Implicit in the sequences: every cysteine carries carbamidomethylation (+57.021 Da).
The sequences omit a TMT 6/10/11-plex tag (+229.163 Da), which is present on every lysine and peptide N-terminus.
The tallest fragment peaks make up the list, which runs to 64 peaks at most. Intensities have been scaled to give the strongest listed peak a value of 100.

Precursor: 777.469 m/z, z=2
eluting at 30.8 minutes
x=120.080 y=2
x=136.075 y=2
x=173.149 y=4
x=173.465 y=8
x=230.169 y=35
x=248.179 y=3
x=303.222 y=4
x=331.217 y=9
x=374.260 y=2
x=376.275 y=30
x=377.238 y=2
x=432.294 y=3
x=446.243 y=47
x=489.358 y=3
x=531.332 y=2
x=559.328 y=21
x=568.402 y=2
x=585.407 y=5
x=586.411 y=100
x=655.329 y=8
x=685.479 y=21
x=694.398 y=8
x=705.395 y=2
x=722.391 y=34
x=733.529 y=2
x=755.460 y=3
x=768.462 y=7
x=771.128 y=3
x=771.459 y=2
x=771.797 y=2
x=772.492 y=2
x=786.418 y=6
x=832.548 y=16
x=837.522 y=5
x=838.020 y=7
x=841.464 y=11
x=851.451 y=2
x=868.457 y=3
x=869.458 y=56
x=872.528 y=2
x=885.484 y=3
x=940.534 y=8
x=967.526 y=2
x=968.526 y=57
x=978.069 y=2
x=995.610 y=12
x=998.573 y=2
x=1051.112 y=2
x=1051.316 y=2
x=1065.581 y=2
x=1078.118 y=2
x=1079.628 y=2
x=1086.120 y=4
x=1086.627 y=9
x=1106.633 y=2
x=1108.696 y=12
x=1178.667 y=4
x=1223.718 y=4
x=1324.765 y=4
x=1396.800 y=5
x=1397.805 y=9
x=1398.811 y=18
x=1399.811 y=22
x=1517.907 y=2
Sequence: TDLYFVPLK
ID confidence: 0.99
Alternative assignments: none found
Mods: only the fixed ones
Formula: C70[13C]8H122N12[15N]2O18
Share of listed intensity explained: 75%
Protein: Chromatin modification-related protein EAF6 (CTHT_0056650, G0SCB7)
Species: Chaetomium thermophilum
Fragment assignments: y1 376.28, y2 489.36, y3 586.41, y4 685.48, y5 832.55, y6 995.61, y7 1108.70, y8 1223.72, b1 331.22, b2 446.24, b3 559.33, b4 722.39, b5 869.46, b6 968.53, b7 1065.58, b8 1178.67, y3-18 568.40, b5-18 851.45, a1 303.22, a3 531.33, a4 694.40, a5 841.46, a6 940.53, parent-18^2 768.46, imm. F 120.08, imm. Y 136.08, intact tag 230.17

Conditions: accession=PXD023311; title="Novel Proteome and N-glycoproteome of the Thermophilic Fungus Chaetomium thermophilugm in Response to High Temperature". The material is from Thermochaetoides thermophila. The sample: strain: CGMCC 3.17990; material: mycelium; medium: CCM medium; time: 3 days growth; temperature: 30, 50 and 55 °C mixed in one TMT set; fraction: 17. Digest: trypsin. Tandem mass spectra were obtained on Q Exactive Plus by means of HCD fragmentation.